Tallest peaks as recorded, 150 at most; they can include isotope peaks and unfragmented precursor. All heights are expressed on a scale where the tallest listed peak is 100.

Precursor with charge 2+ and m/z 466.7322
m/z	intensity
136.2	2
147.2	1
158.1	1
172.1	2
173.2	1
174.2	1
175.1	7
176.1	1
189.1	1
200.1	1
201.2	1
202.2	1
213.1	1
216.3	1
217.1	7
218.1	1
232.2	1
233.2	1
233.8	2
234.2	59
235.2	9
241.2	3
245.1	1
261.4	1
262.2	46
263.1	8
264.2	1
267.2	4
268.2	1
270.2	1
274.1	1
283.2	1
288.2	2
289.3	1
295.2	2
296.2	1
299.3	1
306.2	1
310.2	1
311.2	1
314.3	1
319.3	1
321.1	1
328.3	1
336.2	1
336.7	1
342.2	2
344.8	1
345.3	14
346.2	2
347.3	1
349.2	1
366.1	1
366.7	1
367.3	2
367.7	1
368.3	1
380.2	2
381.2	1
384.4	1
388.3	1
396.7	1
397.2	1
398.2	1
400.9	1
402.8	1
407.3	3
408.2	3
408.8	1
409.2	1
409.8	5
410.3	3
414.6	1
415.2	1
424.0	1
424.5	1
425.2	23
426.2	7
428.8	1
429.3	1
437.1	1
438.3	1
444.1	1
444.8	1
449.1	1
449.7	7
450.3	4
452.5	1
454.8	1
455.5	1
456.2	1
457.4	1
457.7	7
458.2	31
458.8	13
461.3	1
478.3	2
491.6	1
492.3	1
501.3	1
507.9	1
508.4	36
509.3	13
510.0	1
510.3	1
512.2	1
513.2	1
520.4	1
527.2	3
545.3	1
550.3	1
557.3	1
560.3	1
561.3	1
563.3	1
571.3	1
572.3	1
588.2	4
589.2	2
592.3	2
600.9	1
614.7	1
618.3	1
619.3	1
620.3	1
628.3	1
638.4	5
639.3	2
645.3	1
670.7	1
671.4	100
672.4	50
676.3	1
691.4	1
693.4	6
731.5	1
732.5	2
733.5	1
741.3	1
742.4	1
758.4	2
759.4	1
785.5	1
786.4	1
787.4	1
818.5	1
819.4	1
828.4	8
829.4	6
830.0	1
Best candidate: NFYYGIR
How sure: 0.99
Mass error: -5.7 ppm
Share of listed intensity explained: 64%
Bond coverage: 5 of 6
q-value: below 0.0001
Species: Prymnesium parvum
Measured neutral mass: 931.450 Da
Fragment matches: y5 at 671.4; a2 at 234.2; y5 M+1 at 672.4; b2 at 262.2; y4 at 508.4; b3 at 425.2; y3 at 345.3; y4 M+1 at 509.3; y1 at 175.1; b3 M+1 at 426.2; y6^2 at 409.8; b4 at 588.2; b3-H2O at 407.3; Y immonium at 136.2; b4 M+1 at 589.2

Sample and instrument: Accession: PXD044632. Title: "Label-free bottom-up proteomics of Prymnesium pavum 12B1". Sample: Prymnesium parvum. The digesting enzyme was trypsin. Instrument: Orbitrap Fusion, CID. MS2 resolution: low (0.5 m/z tolerance).